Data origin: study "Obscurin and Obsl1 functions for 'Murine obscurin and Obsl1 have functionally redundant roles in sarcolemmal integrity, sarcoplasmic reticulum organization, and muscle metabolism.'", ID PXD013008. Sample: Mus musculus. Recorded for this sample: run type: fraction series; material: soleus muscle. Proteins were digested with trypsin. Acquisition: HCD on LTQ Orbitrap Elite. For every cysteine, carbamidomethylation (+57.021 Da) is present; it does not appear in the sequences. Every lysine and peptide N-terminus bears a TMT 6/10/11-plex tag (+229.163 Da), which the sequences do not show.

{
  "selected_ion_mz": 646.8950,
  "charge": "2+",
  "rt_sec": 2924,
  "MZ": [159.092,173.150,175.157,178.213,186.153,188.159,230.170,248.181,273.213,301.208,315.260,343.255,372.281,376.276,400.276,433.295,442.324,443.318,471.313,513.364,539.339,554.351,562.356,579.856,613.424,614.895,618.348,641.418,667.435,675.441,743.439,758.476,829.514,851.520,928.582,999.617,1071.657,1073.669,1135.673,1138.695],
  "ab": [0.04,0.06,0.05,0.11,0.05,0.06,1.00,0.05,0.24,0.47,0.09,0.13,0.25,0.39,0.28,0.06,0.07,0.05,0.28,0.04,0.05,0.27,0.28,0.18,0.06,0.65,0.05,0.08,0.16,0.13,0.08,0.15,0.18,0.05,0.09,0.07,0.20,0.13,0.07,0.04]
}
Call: AVAM(+15.99)LWK 99%
Mods: oxidation on M4 | Monoisotopic mass: 1291.7728 Da | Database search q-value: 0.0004 | Protein match: Succinate dehydrogenase [ubiquinone] cytochrome b small subunit, mitochondrial (Sdhd, Q9CXV1) | Residues: 152-158 | Protein's organism: Mus musculus | Neutral mass: 1291.775 Da | Order not shown by the fragments: none
Interpreted peaks: {"376.276": "y1", "562.356": "y2", "675.441": "y3", "301.208": "b1", "400.276": "b2", "471.313": "b3", "618.348": "b4", "758.476": "y4-CH4SO", "829.514": "y5-CH4SO", "928.582": "y6-CH4SO", "554.351": "b4-CH4SO", "667.435": "b5-CH4SO", "273.213": "a1", "372.281": "a2", "443.318": "a3", "614.895": "prec-CH4SO 2+", "159.092": "immonium W", "230.170": "whole tag"}